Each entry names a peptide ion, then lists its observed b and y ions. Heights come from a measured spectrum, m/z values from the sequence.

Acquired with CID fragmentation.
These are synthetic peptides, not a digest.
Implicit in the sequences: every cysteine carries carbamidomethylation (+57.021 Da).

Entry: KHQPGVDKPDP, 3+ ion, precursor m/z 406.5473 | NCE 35
116.071 84 y(1)+
133.584 9 b(2)++
197.614 24 b(3)++
228.626 11 y(4)++
231.098 138 y(2)+
246.140 25 b(4)++
266.161 210 b(2)+
274.651 87 b(5)++
286.140 35 y(5)++
324.185 243 b(6)++
328.150 485 y(3)+
364.185 146 y(7)++
381.698 168 b(7)++
394.220 403 b(3)+
412.711 24 y(8)++
445.746 71 b(8)++
456.245 154 y(4)+
476.740 40 y(9)++
491.272 70 b(4)+
545.270 129 y(10)++
548.294 24 b(5)+
551.786 999 b(10)++
571.272 397 y(5)+
647.362 37 b(6)+
670.341 118 y(6)+
727.362 96 y(7)+
762.389 21 b(7)+
824.415 9 y(8)+
890.484 3 b(8)+

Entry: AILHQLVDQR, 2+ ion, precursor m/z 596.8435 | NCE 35
175.119 10 y(1)+
185.128 16 b(2)+
282.169 1 b(5)++
298.213 12 b(3)+
303.178 863 y(2)+
388.245 1 b(7)++
418.204 105 y(3)+
435.271 122 b(4)+
445.758 1 b(8)++
448.241 349 y(7)++
504.783 388 y(8)++
509.788 7 b(9)++
517.273 109 y(4)+
561.325 27 y(9)++
563.330 154 b(5)+
630.357 204 y(5)+
676.414 134 b(6)+
758.416 340 y(6)+
775.482 171 b(7)+
890.509 999 b(8)+
895.474 182 y(7)+
1008.559 57 y(8)+
1018.568 27 b(9)+
1121.643 1 y(9)+

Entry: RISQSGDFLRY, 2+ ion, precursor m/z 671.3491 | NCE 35
270.192 11 b(2)+
315.172 1 b(6)++
338.182 16 y(2)+
357.184 12 y(5)++
357.224 12 b(3)+
372.685 5 b(7)++
385.695 1 y(6)++
429.211 1 y(7)++
446.220 6 b(8)++
451.266 14 y(3)+
485.283 31 b(4)+
493.241 1 y(8)++
502.762 4 b(9)++
536.757 2 y(9)++
572.315 78 b(5)+
580.812 186 b(10)++
593.299 1 y(10)++
598.335 878 y(4)+
629.337 31 b(6)+
713.362 9 y(5)+
744.363 999 b(7)+
770.383 22 y(6)+
857.415 32 y(7)+
891.432 133 b(8)+
985.474 11 y(8)+
1004.516 111 b(9)+
1072.506 65 y(9)+
1160.617 1 b(10)+
1185.590 47 y(10)+

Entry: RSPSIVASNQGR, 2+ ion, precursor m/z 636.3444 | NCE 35
232.140 25 y(2)+
244.140 114 b(2)+
320.692 13 b(6)++
341.193 10 b(3)+
356.211 12 b(7)++
360.199 44 y(3)+
366.193 3 y(7)++
399.727 9 b(8)++
428.225 62 b(4)+
456.749 17 b(9)++
466.251 20 y(9)++
474.242 63 y(4)+
514.778 74 y(10)++
520.778 42 b(10)++
541.309 299 b(5)+
549.289 54 b(11)++
558.294 16 y(11)++
561.274 144 y(5)+
632.311 39 y(6)+
640.378 109 b(6)+
711.415 340 b(7)+
731.379 287 y(7)+
798.447 171 b(8)+
844.464 130 y(8)+
912.490 177 b(9)+
931.496 74 y(9)+
1028.548 999 y(10)+
1040.548 136 b(10)+
1097.570 341 b(11)+
1115.580 743 y(11)+

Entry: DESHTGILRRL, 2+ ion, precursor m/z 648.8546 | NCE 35
245.077 34 b(2)+
288.203 11 y(2)+
314.122 3 b(6)++
332.109 4 b(3)+
364.250 3 y(6)++
427.206 9 b(8)++
444.304 5 y(3)+
469.168 11 b(4)+
483.304 20 y(8)++
505.257 11 b(9)++
526.820 368 y(9)++
557.388 9 y(4)+
570.215 59 b(5)+
583.307 217 b(10)++
591.341 999 y(10)++
627.237 50 b(6)+
670.472 3 y(5)+
727.494 10 y(6)+
740.321 12 b(7)+
828.541 11 y(7)+
853.405 4 b(8)+
965.600 1 y(8)+
1009.506 20 b(9)+
1052.632 22 y(9)+
1165.607 3 b(10)+
1181.675 1 y(10)+

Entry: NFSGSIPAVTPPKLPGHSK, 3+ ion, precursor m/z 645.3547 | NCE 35
186.106 1 y(3)++
234.145 64 y(2)+
262.119 88 b(2)+
263.143 19 y(5)++
349.151 25 b(3)+
371.204 4 y(3)+
383.732 3 y(7)++
406.172 5 b(4)+
428.225 9 y(4)+
432.259 3 y(8)++
480.785 15 y(9)++
493.204 10 b(5)+
525.278 5 y(5)+
531.309 20 y(10)++
580.843 12 y(11)++
606.288 18 b(6)+
616.362 20 y(12)++
638.362 4 y(6)+
648.851 2 b(13)++
664.888 133 y(13)++
703.341 9 b(7)+
705.393 12 b(14)++
721.430 46 y(14)++
753.919 28 b(15)++
764.946 73 y(15)++
766.457 19 y(7)+
774.378 18 b(8)+
782.430 8 b(16)++
793.457 490 y(16)++
836.973 999 y(17)++
850.960 10 b(17)++
863.510 6 y(8)+
873.446 10 b(9)+
894.476 23 b(18)++
910.507 13 y(18)++
960.562 11 y(9)+
1061.610 4 y(10)+
1071.547 2 b(11)+
1160.679 1 y(11)+
1168.600 1 b(12)+
1231.716 1 y(12)+
1328.769 1 y(13)+

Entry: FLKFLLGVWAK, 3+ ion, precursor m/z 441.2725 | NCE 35
147.113 127 y(1)+
195.131 30 b(3)++
218.150 10 y(2)+
252.152 39 y(4)++
261.160 149 b(2)+
280.663 141 y(5)++
325.207 235 b(5)++
337.205 250 y(6)++
381.749 610 b(6)++
389.255 153 b(3)+
404.229 421 y(3)+
410.260 338 b(7)++
459.794 241 b(8)++
467.281 37 y(8)++
503.298 186 y(4)+
531.329 534 y(9)++
560.319 999 y(5)+
587.871 98 y(10)++
588.352 179 b(10)++
649.407 359 b(5)+
673.403 192 y(6)+
762.491 114 b(6)+
786.487 7 y(7)+
819.513 38 b(7)+
918.581 14 b(8)+

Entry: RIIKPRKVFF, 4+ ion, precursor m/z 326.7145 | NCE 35
166.086 187 y(1)+
171.129 1 b(4)+++
192.142 3 b(3)++
203.480 1 b(5)+++
255.513 8 b(6)+++
256.189 11 b(4)++
265.162 14 y(6)+++
270.192 107 b(2)+
298.212 19 b(7)+++
313.155 35 y(2)+
331.234 24 b(8)+++
345.555 25 y(8)+++
348.713 1 y(5)++
380.257 999 b(9)+++
383.250 190 y(9)+++
383.277 190 b(3)+
397.240 346 y(6)++
412.223 2 y(3)+
446.814 17 b(7)++
461.287 126 y(7)++
496.348 111 b(8)++
511.371 26 b(4)+
517.829 29 y(8)++
540.318 7 y(4)+
574.371 2 y(9)++
608.424 1 b(5)+
696.419 1 y(5)+
793.472 1 y(6)+
921.567 1 y(7)+

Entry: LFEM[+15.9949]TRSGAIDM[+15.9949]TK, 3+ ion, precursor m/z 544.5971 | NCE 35
248.160 2 y(2)+
261.160 86 b(2)+
312.157 7 y(5)++
347.676 4 y(6)++
376.186 4 y(7)++
390.202 16 b(3)+
395.196 14 y(3)+
397.697 41 b(6)++
419.702 3 y(8)++
441.213 14 b(7)++
469.724 22 b(8)++
497.753 18 y(9)++
505.242 26 b(9)++
510.223 43 y(4)+
537.238 6 b(4)+
548.277 2 y(10)++
561.784 15 b(10)++
619.298 9 b(11)++
621.794 117 y(11)++
623.307 55 y(5)+
638.285 7 b(5)+
686.316 999 y(12)++
692.815 5 b(12)++
694.344 16 y(6)+
743.339 5 b(13)++
751.365 26 y(7)+
759.850 240 y(13)++
794.387 4 b(6)+
838.398 34 y(8)+
881.419 1 b(7)+
938.440 1 b(8)+
1009.477 7 b(9)+
1095.546 1 y(10)+
1122.561 1 b(10)+
1237.588 1 b(11)+

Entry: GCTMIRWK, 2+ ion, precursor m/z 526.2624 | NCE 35
218.059 239 b(2)+
319.107 167 b(3)+
333.192 195 y(2)+
360.170 25 b(6)++
367.213 32 y(5)++
417.736 432 y(6)++
450.148 132 b(4)+
453.210 44 b(7)++
489.293 635 y(3)+
497.752 325 y(7)++
563.232 45 b(5)+
602.377 536 y(4)+
719.333 367 b(6)+
733.418 715 y(5)+
834.465 999 y(6)+
905.412 302 b(7)+

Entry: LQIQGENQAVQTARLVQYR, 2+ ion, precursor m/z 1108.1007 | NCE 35
338.182 52 y(2)+
355.234 45 b(3)+
466.241 102 y(3)+
483.293 33 b(4)+
540.314 33 b(5)+
565.309 147 y(4)+
567.823 30 y(9)++
617.357 41 y(10)++
669.357 99 b(6)+
678.393 159 y(5)+
716.905 104 y(12)++
769.408 18 b(14)++
773.926 999 y(13)++
783.400 25 b(7)+
825.950 21 b(15)++
834.494 23 y(6)+
838.447 34 y(14)++
866.958 179 y(15)++
875.484 114 b(16)++
905.532 85 y(7)+
930.987 160 y(16)++
939.513 9 b(17)++
982.495 156 b(9)+
987.529 196 y(17)++
1006.579 60 y(8)+
1021.045 133 b(18)++
1051.559 145 y(18)++
1081.564 208 b(10)+
1134.638 79 y(9)+
1209.622 86 b(11)+
1233.706 72 y(10)+
1304.743 67 y(11)+
1310.670 26 b(12)+
1432.802 14 y(12)+
1537.808 118 b(14)+
1546.845 53 y(13)+
1650.892 57 b(15)+
1675.887 37 y(14)+
1732.909 54 y(15)+
1749.961 168 b(16)+
1860.968 6 y(16)+
1974.052 10 y(17)+

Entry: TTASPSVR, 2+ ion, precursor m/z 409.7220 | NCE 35
175.119 190 y(1)+
203.103 385 b(2)+
229.640 26 y(4)++
273.156 6 y(5)++
274.140 41 b(3)+
274.187 41 y(2)+
308.674 20 y(6)++
359.198 77 y(7)++
361.172 181 b(4)+
361.219 181 y(3)+
458.225 282 b(5)+
458.272 282 y(4)+
545.257 239 b(6)+
545.304 239 y(5)+
616.341 999 y(6)+
644.325 13 b(7)+
717.389 10 y(7)+

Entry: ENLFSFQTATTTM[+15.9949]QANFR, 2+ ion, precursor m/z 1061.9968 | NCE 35
322.187 61 y(2)+
357.177 35 b(3)+
436.230 223 y(3)+
504.245 50 b(4)+
507.267 183 y(4)+
543.256 7 y(9)++
591.277 43 b(5)+
629.298 6 y(11)++
635.326 302 y(5)+
693.328 45 y(12)++
738.346 91 b(6)+
766.862 29 y(13)++
782.361 381 y(6)+
810.378 35 y(14)++
866.404 168 b(7)+
883.409 734 y(7)+
940.454 114 y(16)++
967.452 169 b(8)+
984.457 709 y(8)+
997.475 14 y(17)++
1038.489 208 b(9)+
1085.504 999 y(9)+
1139.537 173 b(10)+
1156.542 612 y(10)+
1240.584 135 b(11)+
1257.589 677 y(11)+
1341.632 50 b(12)+
1385.648 385 y(12)+
1488.667 31 b(13)+
1532.716 226 y(13)+
1616.726 59 b(14)+
1619.748 229 y(14)+
1687.763 72 b(15)+
1766.817 40 y(15)+
1801.806 49 b(16)+
1879.901 2 y(16)+
1948.875 39 b(17)+